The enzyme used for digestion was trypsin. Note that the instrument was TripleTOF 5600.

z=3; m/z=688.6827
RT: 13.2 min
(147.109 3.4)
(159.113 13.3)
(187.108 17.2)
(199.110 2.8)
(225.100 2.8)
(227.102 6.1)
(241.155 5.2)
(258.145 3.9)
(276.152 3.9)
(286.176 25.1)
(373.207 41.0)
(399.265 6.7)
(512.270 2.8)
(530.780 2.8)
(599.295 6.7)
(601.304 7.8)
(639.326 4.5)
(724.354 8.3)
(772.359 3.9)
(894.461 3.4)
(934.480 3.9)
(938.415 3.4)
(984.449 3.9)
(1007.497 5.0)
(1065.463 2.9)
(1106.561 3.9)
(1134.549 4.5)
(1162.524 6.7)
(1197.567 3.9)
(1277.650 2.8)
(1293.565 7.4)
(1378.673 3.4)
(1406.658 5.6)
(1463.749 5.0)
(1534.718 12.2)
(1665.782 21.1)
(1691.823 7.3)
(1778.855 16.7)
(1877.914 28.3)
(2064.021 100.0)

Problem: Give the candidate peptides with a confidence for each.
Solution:
#1 SVVLMSHLGRPDGNPMPEK (almost certain)

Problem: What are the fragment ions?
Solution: 276.152 y2, 373.207 y3, 601.304 y5, 772.359 y7, 984.449 y9, 1197.567 y11, 599.295 y11 2+, 724.354 y13 2+, 1534.718 y14, 1665.782 y15, 1778.855 y16, 1877.914 y17, 187.108 b2, 286.176 b3, 399.265 b4, 1463.749 b14, 1691.823 b16, 258.145 y2-H2O, 159.113 a2, 2064.021 parent, 225.100 int. SH, 227.102 int. PE

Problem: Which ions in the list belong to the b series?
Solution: b2, b3, b4, b14 and b16.

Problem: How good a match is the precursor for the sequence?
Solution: m/z (calc) = 688.6837; error = -1.4 ppm.

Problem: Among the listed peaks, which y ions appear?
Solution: y2, y3, y5, y7, y9, y11, y13, y14, y15, y16 and y17.

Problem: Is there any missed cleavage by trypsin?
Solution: None.